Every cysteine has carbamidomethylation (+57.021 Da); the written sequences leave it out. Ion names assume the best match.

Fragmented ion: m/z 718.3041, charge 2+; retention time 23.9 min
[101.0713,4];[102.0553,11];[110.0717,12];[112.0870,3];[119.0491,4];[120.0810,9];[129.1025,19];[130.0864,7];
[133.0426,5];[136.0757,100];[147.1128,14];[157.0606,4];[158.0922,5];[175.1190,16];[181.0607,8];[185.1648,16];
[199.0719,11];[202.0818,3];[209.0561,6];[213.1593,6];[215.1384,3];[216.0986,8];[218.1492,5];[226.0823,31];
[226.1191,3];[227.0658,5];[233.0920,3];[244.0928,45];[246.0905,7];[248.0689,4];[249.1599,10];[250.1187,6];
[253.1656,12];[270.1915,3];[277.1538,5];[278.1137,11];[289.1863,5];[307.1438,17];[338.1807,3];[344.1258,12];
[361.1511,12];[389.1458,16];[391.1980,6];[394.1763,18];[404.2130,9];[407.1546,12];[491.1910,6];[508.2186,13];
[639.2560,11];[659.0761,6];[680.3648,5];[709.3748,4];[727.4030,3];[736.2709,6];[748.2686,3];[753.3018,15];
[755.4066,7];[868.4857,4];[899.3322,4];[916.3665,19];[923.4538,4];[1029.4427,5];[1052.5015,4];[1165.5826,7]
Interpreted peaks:
y(1) +K	147.1128
y(2) +C	307.1438
y(3) +S	394.1763
y(4) +N	508.2186
y(5) +M	639.2560
y(6) +N	753.3018
y(7) +Y	916.3665
y(8) +L	1029.4427
b(2) +EN	244.0928
b(3) +Y	407.1546
y(1)-H2O	129.1025
y(1)-NH3	130.0864
y(4)-NH3	491.1910
y(6)-NH3	736.2709
y(7)-NH3	899.3322
b(2)-H2O	226.0823
b(2)-NH3	227.0658
b(3)-H2O	389.1458
a(1)	102.0553
a(2)	216.0986
internal NS	202.0818
internal NM	246.0905
internal SC	248.0689
internal YL-CO	249.1599
internal NY-CO	250.1187
internal YL	277.1538
internal NY	278.1137
internal NYL	391.1980
immonium C(cam)	133.0426
immonium Y	136.0757
Match: ENYLYNMNSCK
Probability: 0.99
Also possible: none in contention
Mods: only the fixed ones; Formula: C60H90N16O21S2; Calculated mass: 1434.5908 Da; Error: +2.0 ppm; Matched intensity: 66%; Cleavages seen: 9 of 10; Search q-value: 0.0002; From protein: Acyl-CoA synthetase (PF3D7_0619500, C6KT35); Residues: 930-940; Organism: Plasmodium falciparum; Neutral mass: 1434.594 Da; Order not shown by the fragments: E1-N2

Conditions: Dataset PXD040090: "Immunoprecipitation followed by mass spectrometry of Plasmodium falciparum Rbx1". The biological source of the sample is Plasmodium falciparum 3D7. Conditions of this sample: genotype: episomal PfRbx1-myc expression; treatment: Myc-Trap immunoprecipitation; extract: anti-Myc immunoprecipitate eluate. Protease for the digest: trypsin. Instrument and fragmentation method: Q Exactive HF, HCD.